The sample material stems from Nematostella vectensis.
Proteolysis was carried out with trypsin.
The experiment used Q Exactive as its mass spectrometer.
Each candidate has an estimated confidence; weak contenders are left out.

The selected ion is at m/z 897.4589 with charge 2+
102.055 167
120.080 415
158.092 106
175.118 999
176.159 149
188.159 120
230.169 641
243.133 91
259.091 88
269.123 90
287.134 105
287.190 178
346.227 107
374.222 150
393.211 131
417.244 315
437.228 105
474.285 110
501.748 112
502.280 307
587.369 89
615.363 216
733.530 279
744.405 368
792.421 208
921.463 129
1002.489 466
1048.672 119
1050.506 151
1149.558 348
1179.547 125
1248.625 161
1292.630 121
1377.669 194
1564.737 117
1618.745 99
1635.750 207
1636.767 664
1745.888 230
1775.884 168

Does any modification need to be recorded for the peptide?
Yes, it bears a TMT 6/10/11-plex tag on the N-terminus.

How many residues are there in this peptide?
It has 13 residues.

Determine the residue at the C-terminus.
Arginine, symbol R.

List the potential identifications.
[TMT6plex]-GSQLEEEFVELER (0.99)

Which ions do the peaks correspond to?
- immonium E, 102.055
- immonium F, 120.080
- y1-NH3, 158.092
- y1, 175.118
- intact tag, 230.169
- int(LE), 243.133
- int(EE), 259.091
- y2-NH3, 287.134
- b1, 287.190
- a2, 346.227
- b2, 374.222
- y3, 417.244
- a3, 474.285
- b3, 502.280
- a4, 587.369
- b4, 615.363
- b5, 744.405
- y6, 792.421
- y7, 921.463
- b7, 1002.489
- y8, 1050.506
- b8, 1149.558
- y9, 1179.547
- b9, 1248.625
- y10, 1292.630
- b10, 1377.669

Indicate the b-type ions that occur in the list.
b1, b2, b3, b4, b5, b7, b8, b9 and b10.

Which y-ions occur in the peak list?
y1, y3, y6, y7, y8, y9 and y10.

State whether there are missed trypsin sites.
There are none.

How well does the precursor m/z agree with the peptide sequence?
Calculated m/z 897.4596 implies an error of -0.8 ppm.